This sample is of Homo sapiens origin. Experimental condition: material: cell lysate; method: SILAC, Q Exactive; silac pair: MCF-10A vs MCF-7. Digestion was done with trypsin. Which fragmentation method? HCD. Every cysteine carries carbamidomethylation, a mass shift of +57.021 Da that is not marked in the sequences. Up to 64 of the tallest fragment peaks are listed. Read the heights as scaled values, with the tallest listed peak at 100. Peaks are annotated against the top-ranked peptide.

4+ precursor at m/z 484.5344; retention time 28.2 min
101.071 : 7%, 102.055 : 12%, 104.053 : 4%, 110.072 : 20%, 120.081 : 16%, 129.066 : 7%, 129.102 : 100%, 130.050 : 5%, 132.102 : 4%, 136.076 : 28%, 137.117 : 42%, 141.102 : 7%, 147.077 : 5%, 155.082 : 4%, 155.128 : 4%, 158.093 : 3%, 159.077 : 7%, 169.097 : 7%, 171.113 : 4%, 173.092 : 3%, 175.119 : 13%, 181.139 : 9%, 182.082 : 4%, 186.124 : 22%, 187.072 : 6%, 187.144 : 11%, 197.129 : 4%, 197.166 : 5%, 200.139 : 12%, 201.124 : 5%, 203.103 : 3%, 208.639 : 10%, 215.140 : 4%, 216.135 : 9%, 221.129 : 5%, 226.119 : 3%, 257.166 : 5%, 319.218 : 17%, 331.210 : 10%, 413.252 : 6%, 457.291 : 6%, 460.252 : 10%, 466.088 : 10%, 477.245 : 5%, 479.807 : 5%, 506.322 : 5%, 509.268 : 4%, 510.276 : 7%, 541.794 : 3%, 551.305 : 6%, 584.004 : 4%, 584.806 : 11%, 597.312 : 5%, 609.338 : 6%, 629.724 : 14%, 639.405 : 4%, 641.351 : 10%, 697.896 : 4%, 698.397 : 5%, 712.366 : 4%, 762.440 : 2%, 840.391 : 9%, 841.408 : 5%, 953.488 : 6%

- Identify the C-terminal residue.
  Arginine (R).

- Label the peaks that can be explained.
    175.12 y1
  331.21 y3
  460.25 y4
  597.31 y5
  840.39 y7
  953.49 y8
  477.25 y8^2+
  584.81 y10^2+
  641.35 y11^2+
  697.90 y12^2+
  584.00 y15^3+
  186.12 b2
  413.25 b4
  158.09 y1-NH3
  169.10 b2-NH3
  102.06 E immonium
  110.07 H immonium
  698.40 y12^2+ 13C

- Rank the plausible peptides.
  GKNIKIISKIENHEGVR (confidence 0.99)

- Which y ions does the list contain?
  y1, y3, y4, y5, y7, y8, y10, y11, y12 and y15.

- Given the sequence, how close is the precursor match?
  The error is +1.2 ppm relative to the theoretical m/z of 484.5338.